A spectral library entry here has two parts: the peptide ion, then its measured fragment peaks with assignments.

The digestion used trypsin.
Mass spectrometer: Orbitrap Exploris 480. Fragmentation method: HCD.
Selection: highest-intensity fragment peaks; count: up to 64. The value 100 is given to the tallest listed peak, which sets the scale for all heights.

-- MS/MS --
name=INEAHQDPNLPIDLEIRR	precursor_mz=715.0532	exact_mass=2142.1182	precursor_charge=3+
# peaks
101.072 (8) [Imm-Q], 110.072 (20) [Imm-H], 120.082 (11), 129.103 (70), 130.087 (8), 136.076 (16), 143.119 (14), 147.114 (14), 171.113 (16), 175.120 (20) [y1+],
183.151 (10), 187.146 (13), 222.657 (8) [y3++], 228.136 (10) [b2+], 233.130 (19), 261.125 (30), 288.206 (12), 332.162 (24), 343.721 (17) [y5++], 403.702 (14),
506.304 (12) [y8++], 537.283 (9) [a5+], 549.292 (11), 565.272 (8) [b5+], 572.649 (16), 596.334 (19), 638.310 (9), 639.343 (8) [y16+++], 667.393 (14), 668.394 (100) [y11++],
677.360 (25) [y17+++], 685.344 (8), 685.873 (16), 706.345 (8), 706.849 (13), 709.377 (20) [prec-NH3+++], 725.908 (13) [y12++], 742.359 (13), 781.443 (12), 782.425 (13),
789.933 (20) [y13++], 794.415 (11), 806.395 (36), 808.358 (18) [b7+], 809.378 (8), 833.462 (14), 855.451 (13), 858.468 (21) [y14++], 893.992 (12) [y15++], 901.491 (9),
929.483 (11), 931.526 (15), 932.528 (16), 958.516 (8) [y16++], 959.502 (8), 1004.499 (29), 1011.602 (9) [y8+], 1019.464 (8) [b9+], 1088.623 (13), 1097.580 (48),
1141.568 (9), 1168.595 (10), 1169.624 (8), 1201.711 (22)
How sure: near certain, 99%